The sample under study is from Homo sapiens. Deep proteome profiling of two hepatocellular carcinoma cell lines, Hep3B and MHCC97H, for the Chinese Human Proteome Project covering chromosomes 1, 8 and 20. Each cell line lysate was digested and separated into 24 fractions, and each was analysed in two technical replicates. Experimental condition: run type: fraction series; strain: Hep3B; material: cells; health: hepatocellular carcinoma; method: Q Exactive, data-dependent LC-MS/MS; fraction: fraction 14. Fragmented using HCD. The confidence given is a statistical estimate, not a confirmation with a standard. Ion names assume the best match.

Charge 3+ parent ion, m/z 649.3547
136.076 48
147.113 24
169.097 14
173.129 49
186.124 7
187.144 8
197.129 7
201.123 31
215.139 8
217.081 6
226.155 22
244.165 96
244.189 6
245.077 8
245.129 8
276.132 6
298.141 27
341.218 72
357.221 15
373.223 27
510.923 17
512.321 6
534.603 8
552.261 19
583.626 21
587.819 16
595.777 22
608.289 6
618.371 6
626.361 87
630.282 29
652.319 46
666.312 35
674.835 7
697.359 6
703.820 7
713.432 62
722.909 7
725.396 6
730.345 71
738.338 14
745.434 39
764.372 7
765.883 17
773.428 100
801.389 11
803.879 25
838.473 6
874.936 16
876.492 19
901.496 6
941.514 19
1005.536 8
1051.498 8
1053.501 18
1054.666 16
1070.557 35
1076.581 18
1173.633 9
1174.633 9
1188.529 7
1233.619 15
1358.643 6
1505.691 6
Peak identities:
- y1, 147.11
- y2, 244.17
- y3, 341.22
- y6, 713.43
- y6++, 357.22
- y7, 876.49
- y8, 1005.54
- y9, 1076.58
- y10, 1173.63
- b4, 512.32
- b5, 626.36
- b6, 773.43
- b8, 941.51
- b9, 1070.56
- b10, 1233.62
- y2-H2O, 226.16
- a6, 745.43
- int. PA, 169.10
- int. FP, 245.13
- int. PAE, 298.14
- int. PFK, 373.22
- imm. Y, 136.08
- y10 M+1, 1174.63
Sequence: RIEINFPAEYPFKPPK (confident)
Modifications: none | Molecular formula: C94H140N22O23 | Bonds covered: 10 of 15 | From protein: Ubiquitin-conjugating enzyme E2 L3 (UBE2L3, P68036) | Position in protein: 52-67 | Species: Homo sapiens | Measured neutral mass: 1945.042 Da | Order not fixed by the main ion series: R1-I4, P11-K13